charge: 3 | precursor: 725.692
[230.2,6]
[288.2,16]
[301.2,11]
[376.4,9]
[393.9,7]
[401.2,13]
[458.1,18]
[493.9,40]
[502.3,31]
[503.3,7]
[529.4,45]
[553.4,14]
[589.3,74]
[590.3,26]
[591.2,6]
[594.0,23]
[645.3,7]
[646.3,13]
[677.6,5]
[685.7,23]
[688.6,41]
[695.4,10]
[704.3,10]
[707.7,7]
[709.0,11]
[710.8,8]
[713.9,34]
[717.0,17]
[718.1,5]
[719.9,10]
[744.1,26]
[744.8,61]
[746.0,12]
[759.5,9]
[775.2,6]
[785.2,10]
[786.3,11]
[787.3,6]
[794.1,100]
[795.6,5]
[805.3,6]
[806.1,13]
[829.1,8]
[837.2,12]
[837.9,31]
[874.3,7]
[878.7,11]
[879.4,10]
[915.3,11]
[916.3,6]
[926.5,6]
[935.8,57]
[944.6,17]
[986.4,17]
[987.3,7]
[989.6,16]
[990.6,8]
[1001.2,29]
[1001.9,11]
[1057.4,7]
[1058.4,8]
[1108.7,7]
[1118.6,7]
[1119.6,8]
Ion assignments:
288.2 y2 +LR
401.2 y3 +L
502.3 y4 +T
589.3 y5 +S
688.6 y6 +V
759.5 y7 +A
874.3 y8 +D
989.6 y9 +D
1118.6 y10 +E
695.4 y13^2 +EAA
301.2 b1 +(+229.16)-A
786.3 b6
915.3 b7 +E
986.4 b8 +A
493.9 b8^2
1057.4 b9 +A
529.4 b9^2
594.0 b10^2 +E
709.0 b12^2 +DD
744.8 b13^2 +A
794.1 b14^2 +V
944.6 b17^2 +STL
1001.2 b18^2 +L
935.8 b17-H2O^2
837.2 b15^2 or y16-H2O^2
719.9 precursor-H2O^3
503.3 y4+i
590.3 y5+i
787.3 b6+i
916.3 b7+i
987.3 b8+i
990.6 y9+i
Peptide matches:
#1 (+229.16)-APSN(+0.98)GEEAAEDDAVSTLLR | 0.90
Elemental formula: C87[13C]4H148N23[15N]O37
Theoretical neutral mass: 2174.0542 Da
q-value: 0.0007
Protein: RING-type domain-containing protein (PAPYR_2627, A0ABQ8UUW8)
Precursor neutral mass: 2174.054 Da

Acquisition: Organism of origin: Paratrimastix pyriformis. Conditions of this sample: material: cells; tmt channels: differential centrifugation subcellular fractions (LOPIT). Protease for the digest: trypsin. Fragmentation by CID; spectra measured on Orbitrap Fusion. Fragment m/z values are accurate only to about 0.5.